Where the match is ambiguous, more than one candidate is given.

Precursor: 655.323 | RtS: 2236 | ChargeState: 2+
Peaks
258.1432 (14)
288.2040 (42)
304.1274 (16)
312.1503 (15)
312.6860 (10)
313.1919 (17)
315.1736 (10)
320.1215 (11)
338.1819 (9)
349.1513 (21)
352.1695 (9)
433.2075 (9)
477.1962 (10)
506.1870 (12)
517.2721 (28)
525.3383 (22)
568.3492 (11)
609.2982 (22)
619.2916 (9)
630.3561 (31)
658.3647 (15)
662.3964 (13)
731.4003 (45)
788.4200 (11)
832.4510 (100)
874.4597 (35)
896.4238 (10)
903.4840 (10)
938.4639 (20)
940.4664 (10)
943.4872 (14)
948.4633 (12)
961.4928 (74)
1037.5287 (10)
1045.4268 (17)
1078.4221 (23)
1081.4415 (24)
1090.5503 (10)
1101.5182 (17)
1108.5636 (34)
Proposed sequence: SNFETTLNDLR
Posterior probability: 99%
Other candidates: none
PTMs: none | Formula: C55H88N16O21 | Calculated mass: 1308.6310 Da | Bond coverage: 7 of 10 | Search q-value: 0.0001 | Order taken from the database: S1-N2, N8-D9, L10-R11
What each peak is: [(288.20, "y2"), (349.15, "b3"), (517.27, "y4"), (630.36, "y5"), (731.40, "y6"), (832.45, "y7"), (943.49, "y8-H2O"), (961.49, "y8"), (1090.55, "y9-H2O"), (1108.56, "y9")]

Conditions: Origin (species): Arabidopsis thaliana. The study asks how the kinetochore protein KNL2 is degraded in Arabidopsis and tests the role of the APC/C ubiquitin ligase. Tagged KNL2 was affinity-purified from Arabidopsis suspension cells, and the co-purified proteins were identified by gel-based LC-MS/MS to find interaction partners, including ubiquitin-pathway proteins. Protease: trypsin. Acquisition was done on maXis.